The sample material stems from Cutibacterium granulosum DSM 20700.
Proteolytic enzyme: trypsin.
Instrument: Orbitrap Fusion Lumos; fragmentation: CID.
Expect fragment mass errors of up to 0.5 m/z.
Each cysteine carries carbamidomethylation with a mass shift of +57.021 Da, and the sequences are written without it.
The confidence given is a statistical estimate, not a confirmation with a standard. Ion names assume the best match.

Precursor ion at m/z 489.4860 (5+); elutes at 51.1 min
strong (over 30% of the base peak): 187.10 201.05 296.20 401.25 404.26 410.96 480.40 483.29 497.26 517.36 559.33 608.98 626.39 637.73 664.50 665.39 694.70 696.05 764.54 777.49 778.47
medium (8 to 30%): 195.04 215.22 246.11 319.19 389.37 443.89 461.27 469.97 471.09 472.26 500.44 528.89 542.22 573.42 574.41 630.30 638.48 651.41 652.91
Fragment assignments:
| m/z | ion |
|---|---|
| 195.04 | b2 |
| 246.11 | y2 |
| 410.96 | b8(2+) |
| 461.27 | b5-H2O |
| 528.89 | b10(2+) |
| 542.22 | y14(3+) or y5-NH3 |
| 559.33 | y5 |
| 574.41 | b6-H2O |
| 630.30 | y6 |
| 637.73 | y11(2+) |
| 652.91 | b18(3+) |
| 694.70 | y12(2+) |
| 696.05 | b19(3+) |
Top candidate: GHKVGLVEVHLFRPFPAAEIVK
Reliability: 99%
Mods: none
Calculated mass: 2442.3900 Da
Error: +1.5 ppm
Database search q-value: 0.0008
Precursor neutral mass: 2442.394 Da